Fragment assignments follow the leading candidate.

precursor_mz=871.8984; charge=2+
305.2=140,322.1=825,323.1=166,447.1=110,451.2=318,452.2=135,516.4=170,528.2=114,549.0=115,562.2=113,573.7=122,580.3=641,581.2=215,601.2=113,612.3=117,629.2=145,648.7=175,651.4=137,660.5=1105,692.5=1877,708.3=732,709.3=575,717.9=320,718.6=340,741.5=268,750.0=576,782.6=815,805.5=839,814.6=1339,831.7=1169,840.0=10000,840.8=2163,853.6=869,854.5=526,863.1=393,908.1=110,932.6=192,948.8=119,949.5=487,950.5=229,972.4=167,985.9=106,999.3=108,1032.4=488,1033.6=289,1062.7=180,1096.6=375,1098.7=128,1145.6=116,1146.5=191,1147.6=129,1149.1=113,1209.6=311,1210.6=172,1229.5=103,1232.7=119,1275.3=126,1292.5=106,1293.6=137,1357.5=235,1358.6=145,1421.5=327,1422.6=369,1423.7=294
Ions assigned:
  322.1 y2
  451.2 y3
  580.3 y4
  581.2 y4 13C
  692.5 y11++
  708.3 y5
  750.0 y12++
  805.5 y13-H2O++
  814.6 y13++
  863.1 p-H2O++
  949.5 y7
  950.5 y7 13C
  1096.6 y8
  1209.6 y9
  1210.6 y9 13C
  1292.5 b11
  1421.5 b12
Peptide call: DEDSSLM(ox)QLKEEFR
Est. probability: 0.99
Formula: C72H115N19O29S
Monoisotopic mass: 1741.7829 Da
Precursor mass error: -0.4 ppm
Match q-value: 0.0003
Precursor neutral mass: 1741.782 Da
Order not fixed by the main ion series: Q8-L9, F13-R14

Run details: The sample was prepared from Homo sapiens. Conditions of this sample: strain: MCF-7; material: cells; extract: immunoprecipitate, in-gel trypsin digest. Peptides were produced with trypsin as the protease. Fragments were measured at unit resolution, so match them within 0.5 m/z.